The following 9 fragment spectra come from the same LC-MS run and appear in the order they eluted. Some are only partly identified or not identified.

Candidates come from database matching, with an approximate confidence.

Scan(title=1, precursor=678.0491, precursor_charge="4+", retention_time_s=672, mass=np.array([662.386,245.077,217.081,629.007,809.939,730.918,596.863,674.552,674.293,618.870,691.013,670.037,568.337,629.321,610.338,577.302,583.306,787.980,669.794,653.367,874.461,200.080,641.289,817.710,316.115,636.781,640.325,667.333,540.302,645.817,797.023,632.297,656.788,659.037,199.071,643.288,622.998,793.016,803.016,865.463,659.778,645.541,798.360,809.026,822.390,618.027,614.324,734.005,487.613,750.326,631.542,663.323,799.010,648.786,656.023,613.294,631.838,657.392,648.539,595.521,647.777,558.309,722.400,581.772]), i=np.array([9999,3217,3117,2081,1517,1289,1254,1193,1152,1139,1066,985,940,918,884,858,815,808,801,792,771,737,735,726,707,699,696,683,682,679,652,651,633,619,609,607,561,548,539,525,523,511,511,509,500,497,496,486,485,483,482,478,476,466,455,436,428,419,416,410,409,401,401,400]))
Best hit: unidentified
Observed mass: 2708.167 Da

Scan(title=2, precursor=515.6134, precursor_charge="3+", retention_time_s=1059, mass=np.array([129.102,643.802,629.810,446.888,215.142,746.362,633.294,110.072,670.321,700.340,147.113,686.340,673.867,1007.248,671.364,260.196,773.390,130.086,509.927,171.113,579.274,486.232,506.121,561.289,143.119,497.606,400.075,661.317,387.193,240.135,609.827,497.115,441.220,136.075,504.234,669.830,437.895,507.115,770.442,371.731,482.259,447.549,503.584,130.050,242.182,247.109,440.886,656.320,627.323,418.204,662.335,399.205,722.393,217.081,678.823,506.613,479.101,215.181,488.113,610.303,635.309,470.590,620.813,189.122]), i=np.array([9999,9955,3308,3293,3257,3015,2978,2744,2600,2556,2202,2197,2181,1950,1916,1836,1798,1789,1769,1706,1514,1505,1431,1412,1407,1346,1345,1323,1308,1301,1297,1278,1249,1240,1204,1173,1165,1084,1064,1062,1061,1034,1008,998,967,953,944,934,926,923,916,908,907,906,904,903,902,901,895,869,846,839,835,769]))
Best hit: TPKGSSLKIEERAE (98%)
Cleavages seen: 7 of 13 | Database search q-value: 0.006 | Observed mass: 1543.818 Da
Matched peaks:
ion	m/z
y1-H2O	130.05
a2	171.11
y4-H2O	486.23
y4	504.23
y11^2+	609.83
y5	633.29
b7	671.36
y12^2+	673.87
y13^2+	722.39
y6	746.36

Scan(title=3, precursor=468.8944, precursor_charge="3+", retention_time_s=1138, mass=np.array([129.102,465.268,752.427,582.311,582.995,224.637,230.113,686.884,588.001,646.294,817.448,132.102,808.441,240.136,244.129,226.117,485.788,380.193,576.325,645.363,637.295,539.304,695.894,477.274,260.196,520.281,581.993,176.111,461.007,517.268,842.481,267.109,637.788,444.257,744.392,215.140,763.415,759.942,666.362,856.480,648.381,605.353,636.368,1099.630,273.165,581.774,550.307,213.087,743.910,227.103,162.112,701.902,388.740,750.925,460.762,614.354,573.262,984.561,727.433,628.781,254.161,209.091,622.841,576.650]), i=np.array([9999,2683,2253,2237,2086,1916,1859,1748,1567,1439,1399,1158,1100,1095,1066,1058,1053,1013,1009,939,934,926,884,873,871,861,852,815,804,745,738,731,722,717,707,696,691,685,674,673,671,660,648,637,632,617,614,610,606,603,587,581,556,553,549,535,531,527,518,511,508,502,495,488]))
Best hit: TVSETQLLCEAPN (40%); alternatively other (60%)
Observed mass: 1403.661 Da
Matched peaks:
ion	m/z
y2-NH3	213.09
y2	230.11
b6	646.29

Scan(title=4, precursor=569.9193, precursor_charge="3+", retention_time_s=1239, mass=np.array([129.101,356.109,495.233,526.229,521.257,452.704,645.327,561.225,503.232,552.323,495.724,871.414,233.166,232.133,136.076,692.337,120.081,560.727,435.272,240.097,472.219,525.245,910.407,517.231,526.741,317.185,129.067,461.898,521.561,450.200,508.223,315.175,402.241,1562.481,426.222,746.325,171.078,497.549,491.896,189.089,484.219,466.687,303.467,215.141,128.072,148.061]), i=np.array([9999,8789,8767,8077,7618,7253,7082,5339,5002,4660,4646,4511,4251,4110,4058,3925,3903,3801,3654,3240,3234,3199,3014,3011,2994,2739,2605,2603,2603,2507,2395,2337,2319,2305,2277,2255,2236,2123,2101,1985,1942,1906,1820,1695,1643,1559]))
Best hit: none found
Observed mass: 1706.736 Da

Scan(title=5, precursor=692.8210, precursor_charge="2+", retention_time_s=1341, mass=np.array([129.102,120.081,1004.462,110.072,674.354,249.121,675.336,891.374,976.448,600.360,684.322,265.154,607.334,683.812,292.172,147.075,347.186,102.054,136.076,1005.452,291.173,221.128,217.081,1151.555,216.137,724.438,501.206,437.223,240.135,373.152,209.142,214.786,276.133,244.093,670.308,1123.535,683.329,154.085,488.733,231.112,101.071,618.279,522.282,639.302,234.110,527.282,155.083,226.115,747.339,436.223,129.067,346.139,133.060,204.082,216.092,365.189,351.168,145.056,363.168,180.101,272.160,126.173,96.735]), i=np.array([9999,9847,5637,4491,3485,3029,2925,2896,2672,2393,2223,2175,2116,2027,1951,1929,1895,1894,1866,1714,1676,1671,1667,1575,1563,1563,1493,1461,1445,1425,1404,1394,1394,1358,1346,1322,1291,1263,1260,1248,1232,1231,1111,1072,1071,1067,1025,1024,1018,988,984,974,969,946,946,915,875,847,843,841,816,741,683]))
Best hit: TESRGSESGIFTN (95%)
Cleavages seen: 6 of 12 | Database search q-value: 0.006 | Observed mass: 1383.627 Da
Matched peaks:
ion	m/z
immonium E	102.05
immonium F	120.08
y1	133.06
y2-NH3	217.08
y2	234.11
y3-H2O	363.17
b6	618.28
precursor-H2O^2+	683.81
b7	747.34
b9	891.37
b10	1004.46
a11	1123.54
b11	1151.56

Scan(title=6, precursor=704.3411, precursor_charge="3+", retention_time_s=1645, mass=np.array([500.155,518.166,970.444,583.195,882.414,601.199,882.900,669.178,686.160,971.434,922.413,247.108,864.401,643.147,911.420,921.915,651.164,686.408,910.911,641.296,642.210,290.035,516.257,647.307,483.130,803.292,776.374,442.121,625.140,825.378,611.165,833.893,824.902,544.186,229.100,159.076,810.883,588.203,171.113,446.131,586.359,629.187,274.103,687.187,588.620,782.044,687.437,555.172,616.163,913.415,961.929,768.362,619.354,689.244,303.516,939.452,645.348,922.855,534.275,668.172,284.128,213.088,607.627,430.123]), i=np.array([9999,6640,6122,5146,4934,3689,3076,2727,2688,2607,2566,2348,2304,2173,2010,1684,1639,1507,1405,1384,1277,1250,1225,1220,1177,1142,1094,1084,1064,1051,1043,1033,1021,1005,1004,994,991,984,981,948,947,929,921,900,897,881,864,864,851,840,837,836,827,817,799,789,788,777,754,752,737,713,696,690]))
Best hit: no confident match
Observed mass: 2110.001 Da

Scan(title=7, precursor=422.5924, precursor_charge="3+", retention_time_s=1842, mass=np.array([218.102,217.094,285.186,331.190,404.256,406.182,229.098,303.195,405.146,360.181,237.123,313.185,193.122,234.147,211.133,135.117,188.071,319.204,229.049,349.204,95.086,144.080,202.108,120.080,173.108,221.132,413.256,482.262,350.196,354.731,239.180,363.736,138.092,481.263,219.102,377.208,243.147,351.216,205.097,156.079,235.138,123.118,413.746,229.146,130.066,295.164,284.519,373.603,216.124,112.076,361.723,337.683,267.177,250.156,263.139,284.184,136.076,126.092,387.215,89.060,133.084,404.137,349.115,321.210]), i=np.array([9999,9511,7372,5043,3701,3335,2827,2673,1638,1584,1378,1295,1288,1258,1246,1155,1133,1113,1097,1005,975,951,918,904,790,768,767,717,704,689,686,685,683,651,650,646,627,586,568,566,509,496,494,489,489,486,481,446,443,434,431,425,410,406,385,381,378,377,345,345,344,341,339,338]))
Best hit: no peptide assigned
Observed mass: 1264.755 Da

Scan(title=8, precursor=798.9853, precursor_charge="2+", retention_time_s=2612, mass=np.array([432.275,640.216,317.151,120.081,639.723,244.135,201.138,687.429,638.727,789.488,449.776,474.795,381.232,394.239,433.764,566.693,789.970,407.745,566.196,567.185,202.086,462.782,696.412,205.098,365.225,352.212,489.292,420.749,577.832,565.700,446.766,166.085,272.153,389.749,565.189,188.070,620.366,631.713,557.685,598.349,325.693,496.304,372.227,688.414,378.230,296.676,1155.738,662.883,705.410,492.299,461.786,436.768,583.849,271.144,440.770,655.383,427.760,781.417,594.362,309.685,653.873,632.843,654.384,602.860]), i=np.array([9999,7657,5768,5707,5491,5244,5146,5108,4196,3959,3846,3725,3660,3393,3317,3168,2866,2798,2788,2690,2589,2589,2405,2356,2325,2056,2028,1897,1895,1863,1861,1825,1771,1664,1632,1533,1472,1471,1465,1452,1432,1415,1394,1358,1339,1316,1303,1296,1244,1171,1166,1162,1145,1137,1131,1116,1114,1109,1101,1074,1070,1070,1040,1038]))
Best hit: not identified
Observed mass: 1595.956 Da

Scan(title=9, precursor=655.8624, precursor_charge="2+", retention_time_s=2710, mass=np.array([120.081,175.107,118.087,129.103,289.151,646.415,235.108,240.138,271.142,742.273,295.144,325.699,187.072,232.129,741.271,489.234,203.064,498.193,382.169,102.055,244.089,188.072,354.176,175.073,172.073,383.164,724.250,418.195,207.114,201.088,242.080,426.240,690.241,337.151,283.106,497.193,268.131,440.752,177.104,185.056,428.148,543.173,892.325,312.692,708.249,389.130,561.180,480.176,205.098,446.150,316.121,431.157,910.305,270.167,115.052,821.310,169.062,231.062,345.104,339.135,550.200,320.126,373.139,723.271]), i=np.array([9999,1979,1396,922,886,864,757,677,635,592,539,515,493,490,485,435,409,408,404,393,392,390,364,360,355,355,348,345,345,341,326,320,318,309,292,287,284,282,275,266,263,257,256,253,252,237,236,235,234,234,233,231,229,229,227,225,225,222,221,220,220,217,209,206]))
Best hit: unassigned
Observed mass: 1309.710 Da

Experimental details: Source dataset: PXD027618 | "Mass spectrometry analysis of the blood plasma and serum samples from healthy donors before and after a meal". The specimen is from Homo sapiens. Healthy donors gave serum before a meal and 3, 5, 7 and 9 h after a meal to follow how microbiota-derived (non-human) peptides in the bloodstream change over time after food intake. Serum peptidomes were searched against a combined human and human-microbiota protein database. Experimental condition: material: blood serum; clinical group: healthy; extract: endogenous peptides (below 10 kDa ultrafiltrate, C18 desalted). Enzyme field: none; sample not digested. MS instrument: Q Exactive HF.